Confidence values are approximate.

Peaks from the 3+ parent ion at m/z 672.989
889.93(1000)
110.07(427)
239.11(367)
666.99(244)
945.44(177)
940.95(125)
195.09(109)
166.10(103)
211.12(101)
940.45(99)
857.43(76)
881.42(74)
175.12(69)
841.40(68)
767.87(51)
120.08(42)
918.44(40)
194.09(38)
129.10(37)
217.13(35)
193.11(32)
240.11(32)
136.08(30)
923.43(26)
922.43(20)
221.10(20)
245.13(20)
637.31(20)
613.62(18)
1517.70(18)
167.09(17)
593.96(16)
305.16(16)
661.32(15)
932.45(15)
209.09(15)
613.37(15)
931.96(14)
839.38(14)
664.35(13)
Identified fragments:
175.12: y1 +R
857.43: y6
637.31: y9++ +N(-nh3)YR
767.87: y11++ +FN
841.40: y12++ +F
889.93: y13++ +P
940.45: y14++ +T
239.11: b2 +HT
305.16: y2-NH3
1517.70: y11-NH3
881.42: y13-NH3++
221.10: b2-H2O
839.38: b13-H2O++
211.12: a2
666.99: prec-H2O+++
217.13: internal PF-CO
245.13: internal PF
110.07: imm H
120.08: imm F
136.08: imm Y
940.95: y14++ 13C
Match: HTPFFNN(-nh3)YRPQFYFR (0.65)

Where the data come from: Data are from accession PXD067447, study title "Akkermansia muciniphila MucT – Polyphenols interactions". The origin of the sample is Akkermansia muciniphila ATCC BAA-835. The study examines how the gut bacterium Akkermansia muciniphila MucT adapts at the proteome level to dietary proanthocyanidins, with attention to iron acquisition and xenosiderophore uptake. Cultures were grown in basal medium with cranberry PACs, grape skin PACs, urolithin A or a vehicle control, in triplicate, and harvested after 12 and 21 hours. Sample details: strain: MucT (ATCC BAA-835); material: cells; medium: basal medium; treatment: vehicle control; time: 21 h. Enzyme used for proteolysis: trypsin. Spectra were recorded on Orbitrap Exploris 480 using HCD fragmentation.